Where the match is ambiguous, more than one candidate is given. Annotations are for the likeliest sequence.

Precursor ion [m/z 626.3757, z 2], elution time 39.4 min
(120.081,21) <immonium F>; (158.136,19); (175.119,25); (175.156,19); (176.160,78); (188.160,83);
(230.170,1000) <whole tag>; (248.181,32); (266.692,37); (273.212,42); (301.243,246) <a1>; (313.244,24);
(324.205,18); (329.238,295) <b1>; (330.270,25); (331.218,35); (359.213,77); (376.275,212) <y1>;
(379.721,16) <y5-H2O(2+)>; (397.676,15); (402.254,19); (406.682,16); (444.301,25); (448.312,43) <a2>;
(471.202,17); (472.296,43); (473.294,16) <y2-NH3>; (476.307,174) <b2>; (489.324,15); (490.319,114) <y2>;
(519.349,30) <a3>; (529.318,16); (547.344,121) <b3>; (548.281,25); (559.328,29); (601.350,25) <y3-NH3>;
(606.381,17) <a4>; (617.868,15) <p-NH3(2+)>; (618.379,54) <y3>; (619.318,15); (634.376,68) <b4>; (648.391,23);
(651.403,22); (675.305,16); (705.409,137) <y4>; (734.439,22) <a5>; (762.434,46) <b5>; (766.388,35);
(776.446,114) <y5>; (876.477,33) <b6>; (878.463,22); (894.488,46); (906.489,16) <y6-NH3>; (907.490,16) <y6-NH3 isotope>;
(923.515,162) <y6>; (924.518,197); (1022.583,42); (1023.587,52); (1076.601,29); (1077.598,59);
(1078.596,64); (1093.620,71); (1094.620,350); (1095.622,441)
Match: (+229.16)-VFASQNK(+229.16)
Reliability: almost certain, 99%
Other candidates: none close
Mods: a TMT 6/10/11-plex tag on the N-terminus and a TMT 6/10/11-plex tag on K7 | Calculated mass: 1250.7389 Da | Mass error: -1.6 ppm | Explained intensity: 58% | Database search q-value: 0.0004 | Observed mass: 1250.737 Da

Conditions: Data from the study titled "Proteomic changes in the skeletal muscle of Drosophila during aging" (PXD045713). Species of origin: Drosophila melanogaster. Protease for the digest: trypsin. Acquisition details: instrument Orbitrap Fusion, fragmentation HCD.